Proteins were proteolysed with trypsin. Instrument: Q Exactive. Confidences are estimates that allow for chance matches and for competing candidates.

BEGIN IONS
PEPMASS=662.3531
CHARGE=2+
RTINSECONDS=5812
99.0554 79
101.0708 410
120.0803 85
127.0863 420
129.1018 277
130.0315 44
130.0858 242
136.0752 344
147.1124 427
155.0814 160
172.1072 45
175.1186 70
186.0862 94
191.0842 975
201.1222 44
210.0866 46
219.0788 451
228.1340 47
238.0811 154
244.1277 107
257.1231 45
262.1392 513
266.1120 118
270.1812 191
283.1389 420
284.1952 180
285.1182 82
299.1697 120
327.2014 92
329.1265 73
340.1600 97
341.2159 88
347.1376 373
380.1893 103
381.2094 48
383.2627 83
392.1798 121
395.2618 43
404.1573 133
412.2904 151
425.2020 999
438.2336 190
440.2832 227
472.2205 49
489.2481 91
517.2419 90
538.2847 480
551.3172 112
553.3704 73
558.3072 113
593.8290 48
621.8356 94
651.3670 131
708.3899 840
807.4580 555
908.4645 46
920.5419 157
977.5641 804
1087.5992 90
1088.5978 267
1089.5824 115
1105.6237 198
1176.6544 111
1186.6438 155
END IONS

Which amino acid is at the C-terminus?
The residue is lysine (K).

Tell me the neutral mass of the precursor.
First m/z − 1.00728, then × 2: 1322.692 Da.

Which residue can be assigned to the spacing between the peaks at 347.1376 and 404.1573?
The gap is 57.0197, which matches glycine (G), residue mass 57.0215.

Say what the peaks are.
mz,ion
425.2020,y3
191.0842,a2
708.3899,y6
977.5641,y9
807.4580,y7
262.1392,y2
538.2847,y4
219.0788,b2
147.1124,y1
283.1389,b3-CH4SO
101.0708,imm. Q
347.1376,b3
136.0752,imm. Y
129.1018,y1-H2O
1088.5978,y10-NH3
130.0858,y1-NH3
1105.6237,y10
270.1812,internal GLV
284.1952,internal GLI
155.0814,b2-CH4SO
920.5419,y8
404.1573,b4
651.3670,y5
392.1798,internal IYD
299.1697,internal QGL
1176.6544,y11
244.1277,y2-H2O
340.1600,b4-CH4SO
186.0862,internal QG
327.2014,internal GLVG
489.2481,a5
517.2419,b5
383.2627,internal LVGL
329.1265,b3-H2O
257.1231,internal AQG

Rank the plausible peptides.
  M(+15.99)AQGLVGLIYDK (prob. 99%)

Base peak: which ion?
m/z: 425.2020 | Ion: y3 | Description: the last 3 residues (YDK), charge 1+